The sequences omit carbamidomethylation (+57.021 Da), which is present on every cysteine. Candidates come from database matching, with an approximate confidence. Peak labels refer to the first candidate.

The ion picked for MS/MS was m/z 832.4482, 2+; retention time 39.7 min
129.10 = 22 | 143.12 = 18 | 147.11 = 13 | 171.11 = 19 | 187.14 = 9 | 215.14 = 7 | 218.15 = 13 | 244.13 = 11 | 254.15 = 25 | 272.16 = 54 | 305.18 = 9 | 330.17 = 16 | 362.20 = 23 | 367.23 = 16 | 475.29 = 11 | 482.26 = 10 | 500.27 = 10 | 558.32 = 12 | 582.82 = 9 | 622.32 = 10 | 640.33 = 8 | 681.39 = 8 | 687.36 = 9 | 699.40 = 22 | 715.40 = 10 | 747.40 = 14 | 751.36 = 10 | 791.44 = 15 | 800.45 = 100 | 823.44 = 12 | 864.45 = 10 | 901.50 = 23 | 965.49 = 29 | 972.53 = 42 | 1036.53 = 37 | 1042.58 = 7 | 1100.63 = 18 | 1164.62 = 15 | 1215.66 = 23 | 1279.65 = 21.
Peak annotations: 147.11 y1, 218.15 y2, 305.18 y3, 362.20 y4, 475.29 y5, 622.32 y6, 751.36 y7, 864.45 y8, 965.49 y9, 1036.53 y10, 1164.62 y11, 582.82 y11++, 1279.65 y12, 640.33 y12++, 747.40 y14++, 171.11 b2, 272.16 b3, 500.27 b5, 699.40 b7, 800.45 b8, 1042.58 b10, 129.10 y1-H2O, 558.32 y6-CH4SO, 687.36 y7-CH4SO, 901.50 y9-CH4SO, 972.53 y10-CH4SO, 1100.63 y11-CH4SO, 1215.66 y12-CH4SO, 715.40 y14-CH4SO++, 254.15 b3-H2O, 367.23 b4-H2O, 482.26 b5-H2O, 681.39 b7-H2O, 143.12 a2, 823.44 prec-H2O++, 187.14 int. LT-CO, 215.14 int. LT, 244.13 int. DK, 330.17 int. TLD
Best candidate: GLTLDKATLEM[Oxidation]LGSAK (confident)
Precursor error: -2.6 ppm | Matched intensity: 98% | Backbone bonds with an ion: 14 of 15 | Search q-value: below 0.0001

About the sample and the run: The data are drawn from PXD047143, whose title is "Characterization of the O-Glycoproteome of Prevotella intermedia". The sample material stems from Prevotella intermedia ATCC 25611 = DSM 20706. Experimental condition: strain: ATCC 25611. For digestion, trypsin was used. Instrument | Orbitrap Fusion Lumos.